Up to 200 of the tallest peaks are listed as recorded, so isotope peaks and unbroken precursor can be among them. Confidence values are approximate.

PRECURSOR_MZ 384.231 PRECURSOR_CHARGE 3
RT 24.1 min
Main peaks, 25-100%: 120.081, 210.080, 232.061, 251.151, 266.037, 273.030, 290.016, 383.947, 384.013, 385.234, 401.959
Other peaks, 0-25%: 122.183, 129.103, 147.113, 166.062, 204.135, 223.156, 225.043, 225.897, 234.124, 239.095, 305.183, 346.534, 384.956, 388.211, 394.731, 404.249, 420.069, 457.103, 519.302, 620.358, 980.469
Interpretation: IHLHFVVTGK (firm, 99%)
Mods: none; Molecular formula: C55H87N15O12; Theoretical neutral mass: 1149.6659 Da; Observed mass: 1149.671 Da
Fragment annotation: immonium F = 120.081; y1-H2O = 129.103; y1 = 147.113; y2 = 204.135; a2 = 223.156; b2 = 251.151; y3 = 305.183; y9(3+) = 346.534; internal-HLH = 388.211; y4 = 404.249; y9(2+) = 519.302

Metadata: Cleaved with trypsin. Mass spectrometer Q Exactive HF, fragmentation HCD.